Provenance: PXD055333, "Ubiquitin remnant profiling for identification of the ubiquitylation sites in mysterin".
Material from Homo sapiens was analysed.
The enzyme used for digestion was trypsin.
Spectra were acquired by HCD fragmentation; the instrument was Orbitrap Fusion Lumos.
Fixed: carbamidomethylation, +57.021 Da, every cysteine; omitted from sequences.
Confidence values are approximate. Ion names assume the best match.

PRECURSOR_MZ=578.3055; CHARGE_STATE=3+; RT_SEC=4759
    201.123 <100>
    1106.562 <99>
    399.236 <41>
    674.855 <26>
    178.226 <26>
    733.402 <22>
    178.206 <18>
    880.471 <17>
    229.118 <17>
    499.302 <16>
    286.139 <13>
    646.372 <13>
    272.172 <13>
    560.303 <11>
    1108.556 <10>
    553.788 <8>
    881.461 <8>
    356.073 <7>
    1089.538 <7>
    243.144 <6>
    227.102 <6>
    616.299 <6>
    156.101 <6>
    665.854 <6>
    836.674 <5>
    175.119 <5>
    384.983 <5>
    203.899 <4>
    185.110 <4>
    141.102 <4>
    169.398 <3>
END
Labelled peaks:
175.119,y1+ +R
272.172,y2+ +P
499.302,y4+ +NI
646.372,y5+ +F
733.402,y6+ +S
880.471,y7+ +F
1106.562,y9+ +PE
553.788,y9++
674.855,y10++ +K(gg)
229.118,b2+ +DI
286.139,b3+ +G
1089.538,y9-NH3+
665.854,y10-H2O++
201.123,a2+
227.102,PE internal
399.236,GVK(gg) internal
Likeliest peptide: DIGVK(gg)PEFSFNIPR (99%)
Mods: a diglycine remnant of ubiquitin on K5; Error: +0.1 ppm; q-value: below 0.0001; Taxon: Homo sapiens; Precursor neutral mass: 1731.895 Da